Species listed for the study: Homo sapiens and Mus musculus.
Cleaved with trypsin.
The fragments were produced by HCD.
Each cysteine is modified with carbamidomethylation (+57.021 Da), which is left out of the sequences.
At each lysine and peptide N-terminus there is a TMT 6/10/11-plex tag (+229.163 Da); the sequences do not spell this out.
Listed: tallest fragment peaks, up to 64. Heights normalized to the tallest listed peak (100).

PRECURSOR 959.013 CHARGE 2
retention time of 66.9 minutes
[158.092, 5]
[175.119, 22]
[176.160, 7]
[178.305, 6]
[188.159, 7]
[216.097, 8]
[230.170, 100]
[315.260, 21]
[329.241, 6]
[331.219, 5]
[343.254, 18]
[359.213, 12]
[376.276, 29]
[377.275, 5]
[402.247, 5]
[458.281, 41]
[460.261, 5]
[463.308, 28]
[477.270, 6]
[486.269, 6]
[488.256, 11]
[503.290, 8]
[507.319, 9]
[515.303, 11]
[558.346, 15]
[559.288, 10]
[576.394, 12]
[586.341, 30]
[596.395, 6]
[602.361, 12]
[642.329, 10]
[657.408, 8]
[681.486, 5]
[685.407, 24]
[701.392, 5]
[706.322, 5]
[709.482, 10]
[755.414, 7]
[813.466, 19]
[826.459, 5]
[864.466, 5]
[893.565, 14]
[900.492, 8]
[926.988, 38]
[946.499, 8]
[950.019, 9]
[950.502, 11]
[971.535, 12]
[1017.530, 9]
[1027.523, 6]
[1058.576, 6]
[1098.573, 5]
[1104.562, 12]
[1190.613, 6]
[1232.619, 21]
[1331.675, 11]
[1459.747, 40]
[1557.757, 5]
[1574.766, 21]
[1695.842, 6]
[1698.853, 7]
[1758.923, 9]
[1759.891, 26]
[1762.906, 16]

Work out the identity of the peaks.
  175.119 y1 +R
  402.247 y3 +NL
  503.290 y4 +T
  602.361 y5 +V
  946.499 y8 +SQE
  1017.530 y9 +A
  1104.562 y10 +S
  1232.619 y11 +Q
  1331.675 y12 +V
  1459.747 y14 +GA
  1574.766 y15 +D
  343.254 b1 +I
  458.281 b2 +D
  515.303 b3 +G
  586.341 b4 +A
  685.407 b5 +V
  813.466 b6 +Q
  900.492 b7 +S
  971.535 b8 +A
  1058.576 b9 +S
  158.092 y1-17
  486.269 y4-17
  1557.757 y15-17
  315.260 a1
  558.346 a4
  657.408 a5
  950.019 precursor-18^2+
  950.502 precursor-17^2+
  216.097 internal QS
  230.170 cleaved tag

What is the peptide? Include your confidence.
IDGAVQSASQEVTNLR
Reliability: near certain, 99%